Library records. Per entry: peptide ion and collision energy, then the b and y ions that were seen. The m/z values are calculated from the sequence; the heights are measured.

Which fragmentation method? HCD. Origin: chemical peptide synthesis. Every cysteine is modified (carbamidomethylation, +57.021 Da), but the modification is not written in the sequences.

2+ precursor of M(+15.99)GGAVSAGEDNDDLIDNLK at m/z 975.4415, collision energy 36
147.113	13	y(1)
205.064	93	b(2)
260.197	12	y(2)
262.086	100	b(3)
333.123	93	b(4)
374.240	25	y(3)
432.191	9	b(5)
489.267	44	y(4)
519.223	3	b(6)
602.351	27	y(5)
715.435	18	y(6)
830.462	12	y(7)
945.489	6	y(8)
1059.532	9	y(9)
1174.559	6	y(10)
1303.601	4	y(11)
1360.623	13	y(12)
1431.660	9	y(13)
1518.692	14	y(14)

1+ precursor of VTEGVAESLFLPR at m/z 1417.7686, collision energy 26
272.172	22	y(2)
385.256	8	y(3)
532.324	8	y(4)
645.408	10	y(5)
686.336	6	b(7)
732.440	100	y(6)
773.368	9	b(8)
1033.520	17	b(10)
1088.610	95	y(10)
1146.604	18	b(11)

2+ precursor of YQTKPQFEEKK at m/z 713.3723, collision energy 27
147.113	14	y(1)
275.208	20	y(2)
292.129	48	b(2)
393.177	20	b(3)
404.250	7	y(3)
521.272	4	b(4)
533.293	5	y(4)
567.811	19	y(9)++
631.841	11	y(10)++
640.320	9	b(10)++
680.361	4	y(5)
808.420	3	y(6)
893.452	4	b(7)
905.473	100	y(7)
1022.494	10	b(8)
1033.568	17	y(8)
1134.615	49	y(9)
1151.537	21	b(9)
1279.632	12	b(10)

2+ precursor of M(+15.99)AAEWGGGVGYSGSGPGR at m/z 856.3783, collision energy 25
175.119	2	y(1)
219.080	37	b(2)
290.117	32	b(3)
329.193	8	y(3)
386.215	13	y(4)
419.159	41	b(4)
473.247	3	y(5)
530.268	13	y(6)
605.239	23	b(5)
617.300	22	y(7)
647.302	11	y(14)++
662.260	8	b(6)
711.823	3	y(15)++
719.282	5	b(7)
747.342	8	y(16)++
776.303	6	b(8)
780.363	12	y(8)
782.861	2	y(17)++
837.385	62	y(9)
875.372	16	b(9)
932.393	5	b(10)
936.453	11	y(10)
993.475	18	y(11)
1050.496	31	y(12)
1095.456	6	b(11)
1107.518	100	y(13)
1182.488	3	b(12)
1293.597	59	y(14)
1422.640	31	y(15)
1493.677	12	y(16)
1564.714	1	y(17)

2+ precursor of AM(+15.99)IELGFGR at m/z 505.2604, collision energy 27
175.119	2	y(1)
219.080	82	b(2)
232.140	6	y(2)
332.164	17	b(3)
379.209	5	y(3)
396.224	2	y(7)++
436.230	44	y(4)
461.206	14	b(4)
469.742	11	y(8)++
549.314	43	y(5)
574.291	3	b(5)
678.357	56	y(6)
791.441	100	y(7)

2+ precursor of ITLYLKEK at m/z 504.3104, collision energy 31
147.113	12	y(1)
215.139	60	b(2)
276.155	10	y(2)
328.223	3	b(3)
340.703	3	y(5)++
397.245	21	y(6)++
404.250	24	y(3)
447.768	26	y(7)++
491.286	6	b(4)
517.334	34	y(4)
680.398	72	y(5)
793.482	100	y(6)
861.508	1	b(7)
894.529	81	y(7)

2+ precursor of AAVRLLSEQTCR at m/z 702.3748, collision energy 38
143.081	28	b(2)
175.119	63	y(1)
242.150	18	b(3)
335.150	18	y(2)
356.229	4	b(7)++
398.251	47	b(4)
420.751	3	b(8)++
436.197	12	y(3)
511.335	11	b(5)
564.256	44	y(4)
581.803	13	y(9)++
624.419	33	b(6)
631.338	11	y(10)++
666.856	5	y(11)++
693.298	12	y(5)
711.451	19	b(7)
780.331	95	y(6)
840.494	73	b(8)
893.415	96	y(7)
968.552	35	b(9)
1006.499	100	y(8)
1069.600	16	b(10)
1229.631	9	b(11)

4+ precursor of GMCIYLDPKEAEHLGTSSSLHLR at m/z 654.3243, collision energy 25
175.119	3	y(1)
189.069	7	b(2)
349.100	21	b(3)
425.262	1	y(3)
462.184	3	b(4)
479.259	1	y(9)++
535.801	3	y(10)++
587.980	69	y(16)+++
604.331	4	y(11)++
625.247	3	b(5)
625.378	1	y(5)
626.322	9	y(17)+++
664.017	13	y(18)+++
718.371	63	y(19)+++
738.331	1	b(6)
756.066	54	y(20)+++
768.892	6	y(14)++
772.847	4	b(13)++
799.442	3	y(7)
809.409	100	y(21)+++
832.939	3	y(15)++
853.358	1	b(7)
857.900	4	b(15)++
881.466	18	y(16)++
900.490	1	y(8)
938.979	6	y(17)++
957.511	10	y(9)
995.521	4	y(18)++
1070.595	1	y(10)
1077.053	7	y(19)++

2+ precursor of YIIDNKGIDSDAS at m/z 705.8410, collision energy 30
106.050	8	y(1)
177.087	18	y(2)
277.155	100	b(2)
292.114	2	y(3)
379.146	2	y(4)
390.239	6	b(3)
494.173	2	y(5)
505.266	3	b(4)
516.772	2	b(9)++
617.801	9	b(11)++
619.309	2	b(5)
664.278	3	y(7)
747.404	2	b(6)
792.373	6	y(8)
804.425	4	b(7)
906.416	15	y(9)
1021.443	25	y(10)
1032.536	5	b(9)
1119.568	2	b(10)
1134.527	56	y(11)
1234.595	9	b(11)
1247.611	3	y(12)

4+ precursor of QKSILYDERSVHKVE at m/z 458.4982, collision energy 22
148.060	12	y(1)
328.514	27	y(8)+++
421.211	31	y(10)+++
457.277	35	b(4)
492.267	19	y(8)++
512.283	4	y(4)
525.611	4	y(13)+++
549.781	62	y(9)++
568.309	8	y(14)+++
570.361	15	b(5)
631.312	100	y(10)++
687.854	19	y(11)++

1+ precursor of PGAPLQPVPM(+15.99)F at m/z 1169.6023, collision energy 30
155.081	1	b(2)
226.119	16	b(3)
313.122	4	y(2)
323.171	9	b(4)
410.174	100	y(3)
436.255	25	b(5)
509.243	2	y(4)
564.314	75	b(6)
606.296	20	y(5)
661.367	15	b(7)
734.354	4	y(6)
760.435	57	b(8)
944.491	6	y(8)
1015.528	1	y(9)

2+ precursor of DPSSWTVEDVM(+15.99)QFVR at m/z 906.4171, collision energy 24
175.119	23	y(1)
213.087	14	b(2)
274.187	11	y(2)
300.119	20	b(3)
387.151	26	b(4)
421.256	14	y(3)
549.314	17	y(4)
573.230	28	b(5)
620.306	1	y(10)++
674.278	43	b(6)
696.350	25	y(5)
713.345	7	y(11)++
756.861	4	y(12)++
773.346	28	b(7)
795.418	18	y(6)
800.377	2	y(13)++
848.904	11	y(14)++
902.389	16	b(8)
910.445	45	y(7)
1017.416	8	b(9)
1039.488	100	y(8)
1116.484	8	b(10)
1138.556	61	y(9)
1239.604	99	y(10)
1263.520	3	b(11)
1391.578	2	b(12)
1425.683	32	y(11)
1512.715	12	y(12)
1538.647	2	b(13)
1599.747	7	y(13)
1637.715	4	b(14)

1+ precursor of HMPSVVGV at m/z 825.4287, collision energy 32
175.108	1	y(2)
269.107	100	b(2)
274.176	7	y(3)
373.245	5	y(4)
453.191	6	b(4)
552.260	21	b(5)
557.329	95	y(6)
651.328	24	b(6)
688.370	10	y(7)
708.350	4	b(7)

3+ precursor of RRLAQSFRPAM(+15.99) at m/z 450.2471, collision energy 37
157.108	44	b(2)++
166.053	62	y(1)
237.090	19	y(2)
249.169	12	b(4)++
313.198	38	b(5)++
334.143	31	y(3)
356.714	94	b(6)++
430.248	100	b(7)++
497.331	62	b(4)
508.299	25	b(8)++
556.825	12	b(9)++
592.344	44	b(10)++
625.389	6	b(5)
637.313	19	y(5)
724.345	38	y(6)